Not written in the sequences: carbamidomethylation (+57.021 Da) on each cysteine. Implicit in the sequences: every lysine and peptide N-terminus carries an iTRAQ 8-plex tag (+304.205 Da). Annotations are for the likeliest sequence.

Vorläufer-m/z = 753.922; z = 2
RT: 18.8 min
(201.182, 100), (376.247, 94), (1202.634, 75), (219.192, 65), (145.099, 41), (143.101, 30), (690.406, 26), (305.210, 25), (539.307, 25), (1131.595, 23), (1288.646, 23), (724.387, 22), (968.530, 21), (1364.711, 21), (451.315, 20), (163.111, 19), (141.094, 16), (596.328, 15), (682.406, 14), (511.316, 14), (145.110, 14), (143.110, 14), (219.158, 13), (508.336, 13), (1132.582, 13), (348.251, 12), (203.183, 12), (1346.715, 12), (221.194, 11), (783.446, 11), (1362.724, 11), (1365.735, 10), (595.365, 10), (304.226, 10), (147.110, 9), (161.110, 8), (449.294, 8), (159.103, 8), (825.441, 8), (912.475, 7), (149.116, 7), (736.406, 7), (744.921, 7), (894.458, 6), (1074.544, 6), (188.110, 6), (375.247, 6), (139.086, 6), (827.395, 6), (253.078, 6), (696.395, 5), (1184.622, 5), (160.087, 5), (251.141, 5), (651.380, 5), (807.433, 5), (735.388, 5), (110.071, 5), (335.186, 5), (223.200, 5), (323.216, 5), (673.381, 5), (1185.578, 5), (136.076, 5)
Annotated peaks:
mz,ion
376.247,b1
305.210,whole tag
539.307,b2
1131.595,y8
724.387,b4
968.530,y7
451.315,y1
596.328,b3
682.406,y4
511.316,a2
508.336,y2
348.251,a1
783.446,y5
595.365,y3
825.441,b5
912.475,b6
744.921,p-H2O²⁺
894.458,b6-H2O
696.395,a4
807.433,b5-H2O
136.076,Y immonium
Best candidate: AYGQTSSGK
Reliability: 99%
Modifications: only the fixed ones
Molecular formula: C51[13C]14H107N17[15N]2O21
Intensity explained: 35%
Bond coverage: 8 of 8
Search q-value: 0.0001
Measured neutral mass: 1505.829 Da
Cleavage: one end was not made by the enzyme

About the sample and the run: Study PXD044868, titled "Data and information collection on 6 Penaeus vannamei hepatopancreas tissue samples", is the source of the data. Species: Penaeus vannamei. Hepatopancreas protein extraction, iTRAQ labelling of pooled subgroups (3 per group), LC-MS/MS on a Q Exactive HF. Digestion enzyme: trypsin. Acquisition instrument: Q Exactive HF.